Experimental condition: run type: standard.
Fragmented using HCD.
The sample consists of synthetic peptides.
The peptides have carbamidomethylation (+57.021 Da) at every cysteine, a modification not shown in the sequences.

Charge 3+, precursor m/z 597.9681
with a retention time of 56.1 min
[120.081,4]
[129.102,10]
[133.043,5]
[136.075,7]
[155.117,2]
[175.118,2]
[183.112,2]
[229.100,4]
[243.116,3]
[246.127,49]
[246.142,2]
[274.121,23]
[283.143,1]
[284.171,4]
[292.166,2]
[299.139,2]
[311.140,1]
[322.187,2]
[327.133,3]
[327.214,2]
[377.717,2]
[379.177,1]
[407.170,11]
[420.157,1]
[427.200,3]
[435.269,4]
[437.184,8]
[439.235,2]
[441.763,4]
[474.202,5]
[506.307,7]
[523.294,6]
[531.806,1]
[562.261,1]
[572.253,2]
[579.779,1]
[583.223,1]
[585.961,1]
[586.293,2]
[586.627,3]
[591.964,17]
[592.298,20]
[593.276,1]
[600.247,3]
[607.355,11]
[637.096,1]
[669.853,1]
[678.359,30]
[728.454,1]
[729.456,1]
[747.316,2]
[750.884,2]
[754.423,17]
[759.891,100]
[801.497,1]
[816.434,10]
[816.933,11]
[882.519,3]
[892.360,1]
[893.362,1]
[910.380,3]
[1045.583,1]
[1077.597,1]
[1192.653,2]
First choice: CLYYFYKFTALFR
Confidence: 99%
Alternative assignments: nothing close
Modified residues: only the fixed ones; Calculated monoisotopic mass: 1790.8854 Da; Mass error: -1.7 ppm; Share of listed intensity explained: 86%; Residues whose order the peaks leave open: none
Assignments: 120.081 = immonium F, 133.043 = a_1, 136.075 = immonium Y, 175.118 = y_1, 246.127 = a_2, 274.121 = b_2, 283.143 = int YF-CO, 292.166 = int YK, 299.139 = int YY-CO, 311.140 = int YF, 322.187 = y_2, 327.133 = int YY, 377.717 = y_6++, 435.269 = y_3, 437.184 = b_3, 439.235 = int FYK, 441.763 = y_7++, 474.202 = int YYF, 506.307 = y_4, 523.294 = y_8++, 572.253 = a_4, 591.964 = parent-H2O+++, 592.298 = parent-NH3+++, 593.276 = b_8++, 600.247 = b_4, 607.355 = y_5, 678.359 = y_10++, 747.316 = b_5, 750.884 = y_11-H2O++, 754.423 = y_6, 759.891 = y_11++, 816.434 = y_12++, 816.933 = y_12++ isotope, 882.519 = y_7, 892.360 = b_6-H2O, 893.362 = b_6-H2O isotope, 910.380 = b_6, 1045.583 = y_8, 1192.653 = y_9